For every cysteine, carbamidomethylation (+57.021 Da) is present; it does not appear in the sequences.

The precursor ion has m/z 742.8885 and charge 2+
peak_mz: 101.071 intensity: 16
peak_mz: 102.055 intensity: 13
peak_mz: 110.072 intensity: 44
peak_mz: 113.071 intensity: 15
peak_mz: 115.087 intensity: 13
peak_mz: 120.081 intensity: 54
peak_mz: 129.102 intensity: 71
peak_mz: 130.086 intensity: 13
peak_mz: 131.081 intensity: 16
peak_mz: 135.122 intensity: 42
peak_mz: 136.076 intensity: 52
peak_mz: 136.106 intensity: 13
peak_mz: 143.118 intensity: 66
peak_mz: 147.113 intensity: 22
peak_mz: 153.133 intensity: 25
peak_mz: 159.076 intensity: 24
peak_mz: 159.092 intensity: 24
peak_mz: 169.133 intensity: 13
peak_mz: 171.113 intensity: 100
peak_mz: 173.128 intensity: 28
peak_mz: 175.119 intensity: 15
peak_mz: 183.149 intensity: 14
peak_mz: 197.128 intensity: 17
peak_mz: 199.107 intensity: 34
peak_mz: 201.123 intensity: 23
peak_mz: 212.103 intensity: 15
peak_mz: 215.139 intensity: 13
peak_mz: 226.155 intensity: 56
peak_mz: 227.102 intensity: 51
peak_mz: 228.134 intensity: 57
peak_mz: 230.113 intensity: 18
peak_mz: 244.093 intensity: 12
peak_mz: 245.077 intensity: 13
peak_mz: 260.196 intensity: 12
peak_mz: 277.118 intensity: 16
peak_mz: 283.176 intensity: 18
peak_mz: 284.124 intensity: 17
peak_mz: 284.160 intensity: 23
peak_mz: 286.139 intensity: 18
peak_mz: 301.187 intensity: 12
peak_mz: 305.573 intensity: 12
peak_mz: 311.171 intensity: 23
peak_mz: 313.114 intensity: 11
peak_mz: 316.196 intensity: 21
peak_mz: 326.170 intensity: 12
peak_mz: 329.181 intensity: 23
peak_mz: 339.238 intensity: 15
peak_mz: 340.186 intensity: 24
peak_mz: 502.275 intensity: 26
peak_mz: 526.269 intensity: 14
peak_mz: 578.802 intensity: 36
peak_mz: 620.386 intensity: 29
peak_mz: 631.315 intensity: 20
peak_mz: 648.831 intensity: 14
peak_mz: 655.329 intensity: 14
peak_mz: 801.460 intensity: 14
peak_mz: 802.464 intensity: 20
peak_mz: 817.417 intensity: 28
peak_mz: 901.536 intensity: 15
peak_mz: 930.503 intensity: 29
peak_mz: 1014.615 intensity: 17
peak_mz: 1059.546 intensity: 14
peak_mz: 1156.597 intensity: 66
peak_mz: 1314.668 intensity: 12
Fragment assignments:
102.055 imm(E)
135.122 y1-H2O
136.076 imm(Y)
136.106 y1-NH3
143.118 a2
153.133 y1
159.092 imm(W)
171.113 b2
212.103 internal-AGT-H2O
228.134 b3
230.113 internal-AGT
301.187 a4
311.171 b4-H2O
316.196 y2
329.181 b4
340.186 internal-PEL
502.275 y3
578.802 y9++
631.315 y4
648.831 y11-H2O++
655.329 internal-PELSVE
817.417 y6
930.503 y7
1059.546 y8
1156.597 y9
1314.668 y11
Candidate sequences:
  VAGTPELSVEWYK[Label:13C(6)] [firm, 99%]
PTMs: a heavy SILAC label on K13
Theoretical neutral mass: 1483.7654 Da
Precursor mass error: -2.0 ppm
Explained intensity: 48%
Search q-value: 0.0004
Source protein: Titin (Ttn, A2ASS6)
Protein positions: 6615-6627
Precursor neutral mass: 1483.762 Da
Order taken from the database: V1-A2, S8-V9

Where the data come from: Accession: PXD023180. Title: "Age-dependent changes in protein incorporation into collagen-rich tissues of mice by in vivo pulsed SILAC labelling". Material from Mus musculus was analysed. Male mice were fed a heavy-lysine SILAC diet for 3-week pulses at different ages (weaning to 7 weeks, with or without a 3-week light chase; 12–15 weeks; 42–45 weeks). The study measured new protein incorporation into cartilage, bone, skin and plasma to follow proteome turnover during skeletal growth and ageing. Recorded for this sample: treatment: pulsed SILAC heavy lysine diet. Peptides were generated by digestion with trypsin. Tandem mass spectra were obtained by HCD.